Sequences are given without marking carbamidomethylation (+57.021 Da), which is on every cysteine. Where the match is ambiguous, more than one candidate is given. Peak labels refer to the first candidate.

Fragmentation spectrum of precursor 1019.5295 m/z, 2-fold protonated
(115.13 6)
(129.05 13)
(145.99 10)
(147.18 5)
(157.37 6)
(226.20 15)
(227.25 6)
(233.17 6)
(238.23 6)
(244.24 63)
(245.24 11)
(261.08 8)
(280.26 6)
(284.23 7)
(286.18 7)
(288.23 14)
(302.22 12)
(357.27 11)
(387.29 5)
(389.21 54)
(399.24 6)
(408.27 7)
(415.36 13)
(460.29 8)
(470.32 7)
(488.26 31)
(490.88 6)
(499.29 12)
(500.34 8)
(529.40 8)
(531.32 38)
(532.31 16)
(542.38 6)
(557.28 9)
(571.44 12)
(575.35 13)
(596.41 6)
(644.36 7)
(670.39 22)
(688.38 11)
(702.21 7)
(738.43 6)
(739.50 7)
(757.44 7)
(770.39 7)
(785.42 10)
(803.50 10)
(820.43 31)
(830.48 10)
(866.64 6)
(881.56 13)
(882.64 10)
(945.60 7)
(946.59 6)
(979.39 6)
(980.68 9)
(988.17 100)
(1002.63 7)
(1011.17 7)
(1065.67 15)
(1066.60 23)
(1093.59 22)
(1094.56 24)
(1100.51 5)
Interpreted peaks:
y1+: 147.18
y2+: 244.24
y4+: 531.32
y5+: 644.36
y8+: 945.60
y16++: 770.39
b3+: 357.27
b5+: 499.29
b6+: 596.41
b8+: 738.43
b13+: 1093.59
y2-H2O+: 226.20
y7-H2O+: 830.48
a1+ or y1-H2O+: 129.05
y4+ M+1: 532.31
First choice: RAEAAPAAAGGGIPGM(+15.99)LPW(+3.99)PK
Confidence: highly likely
Modifications: oxidation on M16 and oxidation to kynurenine on W19 | Formula: C90H144N26O26S | Calculated mass: 2037.0466 Da | Share of listed intensity explained: 27% | Cleavages seen: 9 of 20 | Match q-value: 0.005 | Precursor neutral mass: 2037.044 Da

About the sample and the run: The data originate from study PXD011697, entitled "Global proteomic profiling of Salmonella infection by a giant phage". Sample conditions: organism: Salmonella enterica serovar Typhimurium; material: cells; medium: M9CA medium with glucose. Digestion was done with trypsin. Acquisition instrument: Orbitrap Fusion Lumos. Fragments were measured at unit resolution, so match them within 0.5 m/z.